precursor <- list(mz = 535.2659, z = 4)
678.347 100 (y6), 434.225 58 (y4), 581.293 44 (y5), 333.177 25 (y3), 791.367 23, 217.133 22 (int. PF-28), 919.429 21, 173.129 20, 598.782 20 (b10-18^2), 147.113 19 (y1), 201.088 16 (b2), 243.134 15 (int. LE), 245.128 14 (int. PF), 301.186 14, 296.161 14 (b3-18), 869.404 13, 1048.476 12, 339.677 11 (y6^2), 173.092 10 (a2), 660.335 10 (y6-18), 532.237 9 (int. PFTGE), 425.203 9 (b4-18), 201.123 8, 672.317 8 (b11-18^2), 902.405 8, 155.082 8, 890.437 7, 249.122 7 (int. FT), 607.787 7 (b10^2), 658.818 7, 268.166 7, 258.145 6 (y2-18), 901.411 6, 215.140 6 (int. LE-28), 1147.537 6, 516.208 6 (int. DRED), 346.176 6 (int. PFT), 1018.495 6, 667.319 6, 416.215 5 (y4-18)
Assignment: EALEQKDREDFVPFTGEK (probable, 90%)
Formula: C94H144N24O33 | Matched intensity: 72% | Backbone bonds with an ion: 7 of 17 | Protein match: Tropomodulin-2 (Tmod2, Q9JKK7) | Location: 76-93 | Protein's organism: Mus musculus | Neutral mass: 2137.034 Da | Stretches of unproven order: E1-A2, L3-D10, F11-V12, G16-E17

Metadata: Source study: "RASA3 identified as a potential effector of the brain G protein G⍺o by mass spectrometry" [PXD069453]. The sample was taken from Mus musculus. Sample conditions: material: whole brain lysate immunoprecipitate; treatment: control IgG IP; extract: gel plug in-gel tryptic digest. Proteins were subjected to digestion with trypsin. Spectra from Q Exactive Plus.